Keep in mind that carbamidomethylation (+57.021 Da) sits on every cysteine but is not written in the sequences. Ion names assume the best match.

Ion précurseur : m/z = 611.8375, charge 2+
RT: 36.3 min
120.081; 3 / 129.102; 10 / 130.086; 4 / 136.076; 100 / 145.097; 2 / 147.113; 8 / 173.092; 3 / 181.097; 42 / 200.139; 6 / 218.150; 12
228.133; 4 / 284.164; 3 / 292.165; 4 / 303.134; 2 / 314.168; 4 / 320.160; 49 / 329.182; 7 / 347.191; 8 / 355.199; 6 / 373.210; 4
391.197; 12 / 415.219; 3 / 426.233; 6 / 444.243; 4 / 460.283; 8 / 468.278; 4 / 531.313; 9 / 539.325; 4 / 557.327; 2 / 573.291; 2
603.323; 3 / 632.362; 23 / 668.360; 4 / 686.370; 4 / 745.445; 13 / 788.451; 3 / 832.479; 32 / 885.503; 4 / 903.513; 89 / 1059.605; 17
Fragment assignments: y1 147.113, y2 218.150, y3 347.191, y5 531.313, y6 632.362, y7 745.445, y8 832.479, y9 903.513, y10 1059.605, b2 320.160, b3 391.197, y1-H2O 129.102, y1-NH3 130.086, y2-H2O 200.139, y3-H2O 329.182, y9-H2O 885.503, b2-NH3 303.134, a2 292.165, prec-NH3 2+ 603.323, internal-TA-CO 145.097, internal-TA 173.092, internal-K(+27.99)A 228.133, internal-ALE 314.168, internal-ASIT 373.210, internal-TALE 415.219, imm Y 136.076
Best match: YK(+27.99)ASITALEAK, probability 90%
Mods: formylation on K2; Molecular formula: C55H91N13O18; Precursor mass error: -0.0 ppm; Share of listed intensity explained: 82%; Cleavages seen: 9 of 10; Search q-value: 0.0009; Protein: Myosin-9 (MYH9, P35579); Location: 1805-1815; Protein's organism: Homo sapiens

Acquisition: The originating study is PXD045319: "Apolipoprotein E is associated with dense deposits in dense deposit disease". organism=Homo sapiens. Experimental condition: material: laser-microdissected glomeruli (FFPE kidney biopsy). Enzymatic digestion was performed using trypsin.